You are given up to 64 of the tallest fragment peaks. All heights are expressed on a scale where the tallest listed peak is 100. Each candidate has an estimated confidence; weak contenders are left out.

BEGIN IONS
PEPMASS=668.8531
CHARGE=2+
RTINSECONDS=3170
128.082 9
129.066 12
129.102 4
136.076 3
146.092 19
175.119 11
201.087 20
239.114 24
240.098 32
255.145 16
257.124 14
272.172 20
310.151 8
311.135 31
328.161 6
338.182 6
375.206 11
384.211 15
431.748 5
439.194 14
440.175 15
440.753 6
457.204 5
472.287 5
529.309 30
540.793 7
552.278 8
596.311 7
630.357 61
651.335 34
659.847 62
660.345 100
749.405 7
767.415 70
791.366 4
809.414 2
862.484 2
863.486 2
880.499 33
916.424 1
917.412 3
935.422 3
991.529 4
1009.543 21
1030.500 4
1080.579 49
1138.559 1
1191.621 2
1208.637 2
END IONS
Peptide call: QQAELHTGSLPR (0.99)
Molecular formula: C56H93N19O19; Monoisotopic mass: 1335.6895 Da; Precursor mass error: +1.6 ppm; Matched intensity: 88%; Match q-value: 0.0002; Protein match: Acetyl-CoA carboxylase 1 (ACACA, Q13085); Peptide ends: one end was not made by the enzyme; Order not fixed by the main ion series: S9-L10
Peak annotations:
y1+: 175.12
y2+: 272.17
y4+: 472.29
y5+: 529.31
y6+: 630.36
y7+: 767.42
y7++: 384.21
y8+: 880.50
y8++: 440.75
y9+: 1009.54
y10+: 1080.58
y10++: 540.79
y11+: 1208.64
b2+: 257.12
b3+: 328.16
b4+: 457.20
y2-NH3+: 255.15
y7-H2O+: 749.41
y7-H2O++: 375.21
y8-H2O+: 862.48
y8-H2O++: 431.75
y9-H2O+: 991.53
y11-NH3+: 1191.62
y11-NH3++: 596.31
b2-H2O+: 239.11
b2-NH3+: 240.10
b3-H2O+: 310.15
b3-NH3+: 311.14
b4-H2O+: 439.19
b4-NH3+: 440.18
b5-H2O+: 552.28
b7-NH3+: 791.37
b9-NH3+: 935.42
precursor-H2O++: 659.85
precursor-NH3++: 660.35
internal AE: 201.09
y8-H2O+ isotope: 863.49

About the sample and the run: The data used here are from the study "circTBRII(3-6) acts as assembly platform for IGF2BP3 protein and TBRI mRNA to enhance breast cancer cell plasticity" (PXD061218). Organism(s): Homo sapiens. Conditions of this sample: strain: MDA-MB-231; material: cell lysate; extract: RNA pull-down with biotinylated antisense probe, on-bead tryptic digest. The protein sample was treated with trypsin for digestion. The instrument in this experiment was Orbitrap Exploris 480; ions were fragmented by HCD.